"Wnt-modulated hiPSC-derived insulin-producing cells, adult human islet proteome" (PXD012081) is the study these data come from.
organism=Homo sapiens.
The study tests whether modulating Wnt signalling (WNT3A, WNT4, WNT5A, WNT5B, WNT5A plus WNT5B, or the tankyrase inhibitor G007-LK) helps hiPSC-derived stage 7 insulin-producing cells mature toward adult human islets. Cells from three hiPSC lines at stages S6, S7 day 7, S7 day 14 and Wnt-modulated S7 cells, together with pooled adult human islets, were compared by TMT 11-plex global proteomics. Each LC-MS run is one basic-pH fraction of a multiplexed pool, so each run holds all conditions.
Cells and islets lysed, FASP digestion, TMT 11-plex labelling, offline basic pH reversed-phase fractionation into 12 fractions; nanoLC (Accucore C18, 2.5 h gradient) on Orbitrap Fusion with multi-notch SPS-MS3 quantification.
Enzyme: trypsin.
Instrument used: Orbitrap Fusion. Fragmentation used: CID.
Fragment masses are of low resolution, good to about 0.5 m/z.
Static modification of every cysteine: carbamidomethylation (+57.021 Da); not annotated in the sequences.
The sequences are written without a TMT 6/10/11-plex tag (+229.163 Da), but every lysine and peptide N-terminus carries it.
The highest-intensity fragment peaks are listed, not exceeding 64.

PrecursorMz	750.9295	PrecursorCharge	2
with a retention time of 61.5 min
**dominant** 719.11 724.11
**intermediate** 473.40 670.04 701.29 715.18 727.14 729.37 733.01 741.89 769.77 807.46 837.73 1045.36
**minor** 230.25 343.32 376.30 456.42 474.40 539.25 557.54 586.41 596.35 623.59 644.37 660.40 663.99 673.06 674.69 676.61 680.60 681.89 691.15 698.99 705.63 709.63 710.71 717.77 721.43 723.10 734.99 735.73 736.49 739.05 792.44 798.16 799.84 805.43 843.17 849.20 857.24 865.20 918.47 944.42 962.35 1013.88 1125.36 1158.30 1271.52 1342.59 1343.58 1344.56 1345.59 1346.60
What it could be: {"LLTSTCGYK": "90%"}
Formula: C61[13C]8H115N13[15N]2O19S
Calculated monoisotopic mass: 1499.8423 Da
Precursor mass error: +1.4 ppm
Bond coverage: 5 of 8
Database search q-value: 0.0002
Taxon: Homo sapiens
Precursor neutral mass: 1499.844 Da
Order not shown by the fragments: T3-S4, T5-C6, G7-Y8
Peak labels: 343.32 = b1, 376.30 = y1, 456.42 = b2, 596.35 = y3, 644.37 = b4, 727.14 = b5-H2O, 741.89 = precursor-H2O^2+, 1045.36 = y7